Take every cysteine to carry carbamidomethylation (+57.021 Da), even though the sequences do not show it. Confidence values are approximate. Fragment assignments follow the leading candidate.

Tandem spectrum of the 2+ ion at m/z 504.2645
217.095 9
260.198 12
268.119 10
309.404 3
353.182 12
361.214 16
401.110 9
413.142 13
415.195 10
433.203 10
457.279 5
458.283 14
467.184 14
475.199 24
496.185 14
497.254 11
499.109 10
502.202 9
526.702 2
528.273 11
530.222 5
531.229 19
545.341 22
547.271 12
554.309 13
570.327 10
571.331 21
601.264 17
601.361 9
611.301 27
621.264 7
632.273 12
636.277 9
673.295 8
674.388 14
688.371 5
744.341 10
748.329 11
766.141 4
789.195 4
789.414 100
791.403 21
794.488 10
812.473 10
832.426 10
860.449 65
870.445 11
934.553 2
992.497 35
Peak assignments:
ion	m/z
y2 +LK	260.198
y4 +WV	545.341
y5 +E	674.388
y6 +D	789.414
y7 +A	860.449
b6	748.329
int(EWV)	415.195
int(DEWV)	530.222
Top hit: FADEWVLK (prob. 0.99)
Mods: none
Theoretical neutral mass: 1006.5124 Da
Precursor error: +2.0 ppm
Intensity explained: 33%
Bonds covered: 5 of 7
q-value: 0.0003
Protein's organism: Flavobacterium johnsoniae
Stretches of unproven order: W5-V6, L7-K8

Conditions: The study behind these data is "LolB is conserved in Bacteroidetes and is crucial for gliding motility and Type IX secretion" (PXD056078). Taxon: Flavobacterium johnsoniae. The peptides result from digestion with trypsin. Source instrument: timsTOF Pro.